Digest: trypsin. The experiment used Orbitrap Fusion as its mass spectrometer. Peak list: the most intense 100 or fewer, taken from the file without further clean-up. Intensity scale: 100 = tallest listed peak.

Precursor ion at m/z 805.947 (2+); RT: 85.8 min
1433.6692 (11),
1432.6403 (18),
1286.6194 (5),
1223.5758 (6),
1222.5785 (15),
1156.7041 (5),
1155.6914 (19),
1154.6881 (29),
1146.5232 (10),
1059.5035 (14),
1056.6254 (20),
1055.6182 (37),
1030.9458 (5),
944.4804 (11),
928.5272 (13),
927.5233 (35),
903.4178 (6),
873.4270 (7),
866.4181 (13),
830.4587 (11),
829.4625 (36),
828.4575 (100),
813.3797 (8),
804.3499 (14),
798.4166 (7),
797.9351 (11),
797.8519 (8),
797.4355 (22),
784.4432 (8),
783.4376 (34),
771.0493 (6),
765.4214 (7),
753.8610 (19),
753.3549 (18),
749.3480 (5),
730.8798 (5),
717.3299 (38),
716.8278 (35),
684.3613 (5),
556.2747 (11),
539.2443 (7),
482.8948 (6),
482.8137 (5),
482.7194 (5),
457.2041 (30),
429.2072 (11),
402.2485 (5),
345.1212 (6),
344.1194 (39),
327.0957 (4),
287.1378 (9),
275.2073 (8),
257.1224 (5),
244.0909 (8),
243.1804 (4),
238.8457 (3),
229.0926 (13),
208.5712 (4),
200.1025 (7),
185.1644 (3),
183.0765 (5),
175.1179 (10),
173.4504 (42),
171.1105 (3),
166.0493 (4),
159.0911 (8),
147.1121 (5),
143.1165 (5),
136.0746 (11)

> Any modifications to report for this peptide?
No, nothing to report.

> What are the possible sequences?
NNDIVKVPLSEVAGR
Chance of being right: 99%

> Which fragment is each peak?
ion	m/z
internal VA-CO	143.1165
internal VA	171.1105
y1	175.1179
b2	229.0926
b3-NH3	327.0957
b3	344.1194
b3 isotope	345.1212
y4	402.2485
a4	429.2072
b4	457.2041
b5-NH3	539.2443
b5	556.2747
b6	684.3613
b7-H2O	765.4214
b7	783.4376
b7 isotope	784.4432
prec-NH3++	797.4355
prec-NH3++ isotope	797.9351
y8	828.4575
y8 isotope	829.4625
y8 2nd isotope	830.4587
y9	927.5233
y9 isotope	928.5272
y10	1055.6182
y10 isotope	1056.6254
y11	1154.6881
y11 isotope	1155.6914
y11 2nd isotope	1156.7041

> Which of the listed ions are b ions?
b2, b3, b4, b5, b6 and b7.

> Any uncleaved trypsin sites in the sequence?
1; cleavage was missed after K6.

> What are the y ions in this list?
y1, y4, y8, y9, y10 and y11.

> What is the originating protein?
ATP-dependent 6-phosphofructokinase (pfkA, C0CVS5, [Clostridium] asparagiforme), residues 341 to 355.